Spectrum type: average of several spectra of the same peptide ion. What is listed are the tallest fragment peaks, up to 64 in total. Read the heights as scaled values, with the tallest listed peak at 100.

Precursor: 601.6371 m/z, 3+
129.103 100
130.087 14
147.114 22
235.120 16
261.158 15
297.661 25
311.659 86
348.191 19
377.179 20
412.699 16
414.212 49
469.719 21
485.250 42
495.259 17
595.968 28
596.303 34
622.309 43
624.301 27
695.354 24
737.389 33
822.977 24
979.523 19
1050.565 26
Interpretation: RAADAHMANKLEFSGGK (prob. 99%)
Monoisotopic mass: 1801.8894 Da; Intensity explained: 91%
Annotated peaks:
129.103 100 y1-H2O
130.087 14 y1-NH3
147.114 22 y1
235.120 16 ?
261.158 15 y3
297.661 25 ?
311.659 86 b6²⁺
348.191 19 y4
377.179 20 b7²⁺
412.699 16 b8²⁺
414.212 49 b4
469.719 21 b9²⁺
485.250 42 b5
495.259 17 y5
595.968 28 parent-NH3³⁺
596.303 34 parent-NH3³⁺ isotope
622.309 43 b6
624.301 27 y6
695.354 24 y13²⁺
737.389 33 y7
822.977 24 ?
979.523 19 y9
1050.565 26 y10

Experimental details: Derived from Escherichia coli. MS/MS fragmentation: HCD.